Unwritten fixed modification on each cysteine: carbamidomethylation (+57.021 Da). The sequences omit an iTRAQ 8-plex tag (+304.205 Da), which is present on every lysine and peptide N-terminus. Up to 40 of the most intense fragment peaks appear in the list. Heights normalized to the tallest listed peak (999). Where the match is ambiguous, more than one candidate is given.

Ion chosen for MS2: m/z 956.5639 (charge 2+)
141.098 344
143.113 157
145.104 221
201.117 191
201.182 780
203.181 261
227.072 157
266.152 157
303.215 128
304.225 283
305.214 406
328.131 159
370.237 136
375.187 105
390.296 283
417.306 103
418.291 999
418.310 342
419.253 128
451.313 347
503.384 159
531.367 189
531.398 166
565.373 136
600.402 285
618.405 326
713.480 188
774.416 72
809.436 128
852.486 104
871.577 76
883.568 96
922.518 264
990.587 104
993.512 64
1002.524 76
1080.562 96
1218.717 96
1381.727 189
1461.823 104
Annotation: y1 +K (451.31); y4 +DEN (809.44); y5 +L (922.52); y7 +SA (1080.56); y10 +SLT (1381.73); b1 +L (418.29); b2 +I (531.37); b3 +S (618.41); b7 (990.59); b9 +LD (1218.72); b11 +EN (1461.82); b3-H2O (600.40); b4-H2O (713.48); a1 (390.30); a2 (503.38)
Top hit: LISLTSALDENK, probability 99%
Molecular formula: C70[13C]14H146N20[15N]2O27; Species: Rattus norvegicus

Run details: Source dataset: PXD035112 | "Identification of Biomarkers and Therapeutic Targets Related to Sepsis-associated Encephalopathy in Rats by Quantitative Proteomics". Taxonomy: Rattus norvegicus. The study looks for brain proteins altered in sepsis-associated encephalopathy in a rat model. Rats got cecal ligation and puncture (CLP) or sham surgery, whole brains were taken 24 h later, and pooled brain lysates from both groups were compared by isobaric-labelled quantitative proteomics. Conditions of this sample: strain: Sprague-Dawley; material: whole brain tissue; time: 24 h after surgery; mixed groups: cecal ligation and puncture sepsis and sham surgery. The protease used was trypsin. Mass spectrometer: TripleTOF 5600.